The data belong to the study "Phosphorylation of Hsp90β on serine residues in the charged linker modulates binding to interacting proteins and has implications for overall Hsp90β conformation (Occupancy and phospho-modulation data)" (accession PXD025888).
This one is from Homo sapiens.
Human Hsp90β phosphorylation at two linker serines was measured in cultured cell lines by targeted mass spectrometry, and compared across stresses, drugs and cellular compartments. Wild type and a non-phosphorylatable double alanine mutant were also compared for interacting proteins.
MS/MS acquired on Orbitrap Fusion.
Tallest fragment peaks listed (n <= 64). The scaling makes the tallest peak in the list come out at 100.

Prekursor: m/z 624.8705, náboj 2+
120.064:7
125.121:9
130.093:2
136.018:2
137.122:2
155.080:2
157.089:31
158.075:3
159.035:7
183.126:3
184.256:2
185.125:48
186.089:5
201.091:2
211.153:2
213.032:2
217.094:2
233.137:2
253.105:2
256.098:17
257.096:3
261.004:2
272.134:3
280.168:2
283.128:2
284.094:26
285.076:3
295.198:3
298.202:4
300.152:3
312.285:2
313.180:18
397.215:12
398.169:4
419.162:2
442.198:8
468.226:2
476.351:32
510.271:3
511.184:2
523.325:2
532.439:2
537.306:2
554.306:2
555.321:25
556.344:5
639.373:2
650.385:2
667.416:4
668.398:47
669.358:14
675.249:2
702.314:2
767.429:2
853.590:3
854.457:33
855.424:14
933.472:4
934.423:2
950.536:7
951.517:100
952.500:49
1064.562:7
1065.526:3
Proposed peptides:
- ALLPWLLEQR[+10.0083] [99%]
Mods: a heavy SILAC label on R10 | Monoisotopic mass: 1247.7266 Da | Mass error: -0.1 ppm | Share of listed intensity explained: 48% | Organism: Homo sapiens
Peak labels: y2 at 313.18 | y4 at 555.32 | y5 at 668.40 | y6 at 854.46 | y7 at 951.52 | b2 at 185.13 | b3 at 298.20 | b9 at 1064.56 | y4-18 at 537.31 | y5-18 at 650.39 | y7-18 at 933.47 | LPW internal at 397.22